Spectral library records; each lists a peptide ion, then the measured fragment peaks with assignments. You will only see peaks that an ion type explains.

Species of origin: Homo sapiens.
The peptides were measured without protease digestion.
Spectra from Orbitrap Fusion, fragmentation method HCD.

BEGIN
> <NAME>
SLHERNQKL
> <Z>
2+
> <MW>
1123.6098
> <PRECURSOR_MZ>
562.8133
(84.045 0.12) [imm. E-H2O], (84.081 0.52) [imm. K-NH3]
(86.097 0.48) [imm. L/I], (87.055 0.08) [imm. N]
(101.071 0.08) [imm. Q], (110.072 1.00) [imm. H]
(173.129 0.76) [a2], (201.124 0.08) [b2]
(243.172 0.09) [y2-NH3], (260.198 0.11) [y2]
(267.110 0.12) [HE internal], (320.174 0.19) [b3-H2O]
(338.184 0.15) [b3], (423.210 0.08) [HER internal]
(454.244 0.11) [y7-NH3++], (462.757 0.80) [y7++]
(467.227 0.09) [b4], (488.753 0.14) [b8-NH3++]
(497.268 0.63) [b8++], (553.808 0.30) [parent-H2O++]
(554.303 0.50) [parent-NH3++], (623.332 0.09) [b5]
(658.405 0.17) [y5], (737.372 0.09) [b6]
(787.447 0.38) [y6], (865.434 0.19) [b7]
(924.507 0.38) [y7]
END
Reliability: secure

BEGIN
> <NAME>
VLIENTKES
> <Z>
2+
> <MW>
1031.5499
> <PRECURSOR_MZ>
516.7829
(84.044 0.06) [imm. E-H2O], (84.081 0.13) [imm. K-NH3]
(86.096 0.94) [imm. L/I], (102.055 0.04) [imm. E]
(106.050 0.10) [y1], (185.165 0.94) [a2]
(188.103 0.04) [NT-CO internal], (199.180 0.12) [LI-CO internal]
(212.139 0.05) [TK-H2O internal], (213.160 0.75) [b2]
(215.139 0.09) [IE-CO internal], (216.098 0.05) [NT internal]
(217.082 0.09) [y2-H2O], (226.082 0.04) [EN-H2O internal]
(227.175 0.04) [LI internal], (230.150 0.13) [TK internal]
(235.093 0.05) [y2], (243.134 0.12) [IE internal]
(244.093 0.04) [EN internal], (326.182 0.05) [NTK-H2O internal]
(326.244 0.10) [b3], (327.130 0.04) [ENT-H2O internal]
(344.193 0.03) [NTK internal], (345.141 0.03) [ENT internal]
(357.177 0.06) [IEN internal], (359.192 0.03) [TKE internal]
(363.187 0.13) [y3], (410.706 0.15) [y7++]
(455.286 0.05) [b4], (458.225 0.07) [IENT internal]
(464.233 0.06) [y4], (464.262 0.11) [b8++]
(473.236 0.06) [ENTK internal], (507.776 0.08) [parent-H2O++]
(578.278 0.23) [y5], (689.308 0.10) [y6-H2O]
(707.320 0.44) [y6], (798.471 0.06) [b7]
(802.393 0.05) [y7-H2O], (803.385 0.03) [y7-NH3]
(820.404 1.00) [y7], (927.513 0.09) [b8]
(933.487 0.13) [y8]
END
Reliability: secure